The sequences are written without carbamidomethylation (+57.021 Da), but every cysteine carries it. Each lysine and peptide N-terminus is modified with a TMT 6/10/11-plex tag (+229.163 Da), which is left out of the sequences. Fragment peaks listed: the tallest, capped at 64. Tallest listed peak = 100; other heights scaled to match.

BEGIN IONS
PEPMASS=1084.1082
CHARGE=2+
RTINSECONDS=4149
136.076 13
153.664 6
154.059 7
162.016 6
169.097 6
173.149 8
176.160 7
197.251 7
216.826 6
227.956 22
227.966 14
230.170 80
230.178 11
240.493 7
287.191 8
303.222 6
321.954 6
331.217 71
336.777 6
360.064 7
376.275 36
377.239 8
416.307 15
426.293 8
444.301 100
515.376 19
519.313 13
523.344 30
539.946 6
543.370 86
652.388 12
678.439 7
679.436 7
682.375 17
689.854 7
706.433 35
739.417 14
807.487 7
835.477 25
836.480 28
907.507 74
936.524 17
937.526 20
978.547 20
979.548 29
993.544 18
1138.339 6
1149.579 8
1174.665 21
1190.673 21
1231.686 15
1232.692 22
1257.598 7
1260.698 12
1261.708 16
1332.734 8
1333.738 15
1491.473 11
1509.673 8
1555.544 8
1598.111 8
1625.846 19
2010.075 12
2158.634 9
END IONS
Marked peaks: y1 = 376.275, y2 = 523.344, y3 = 652.388, y4 = 739.417, y6 = 907.507, y7 = 978.547, y9 = 1174.665, y10 = 1231.686, y11 = 1332.734, b1 = 331.217, b2 = 444.301, b3 = 543.370, b4 = 706.433, b5 = 835.477, b6 = 936.524, b7 = 993.544, b10 = 1260.698, b2-18 = 426.293, a1 = 303.222, a2 = 416.307, a3 = 515.376, a4 = 678.439, internal AP = 169.097, immonium Y = 136.076, whole tag = 230.170, b6 M+1 = 937.526, y10 M+1 = 1232.692, b10 M+1 = 1261.708
Best candidate: TIVYETGPVAPASEFK
Confidence: 99%
Not ruled out: n/a
Mods: only the fixed ones
Molecular formula: C95[13C]8H161N19[15N]2O29
Calculated monoisotopic mass: 2166.1978 Da
Error: +1.9 ppm
Share of listed intensity explained: 68%
Bond coverage: 13 of 15
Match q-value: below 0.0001

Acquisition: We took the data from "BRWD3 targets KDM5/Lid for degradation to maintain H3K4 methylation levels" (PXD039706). Species of origin: Drosophila melanogaster. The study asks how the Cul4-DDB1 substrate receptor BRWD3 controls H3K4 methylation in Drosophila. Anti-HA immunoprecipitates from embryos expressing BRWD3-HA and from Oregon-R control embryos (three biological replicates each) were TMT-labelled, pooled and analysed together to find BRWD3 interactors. Experimental condition: material: embryos; time: 18-24 h after egg laying; extract: anti-HA immunoprecipitation; mixed conditions: BRWD3-HA IP and Oregon-R control IP, 3 replicates each. The protein sample was treated with trypsin for digestion. Fragmentation was carried out by HCD, with Orbitrap Fusion as the instrument.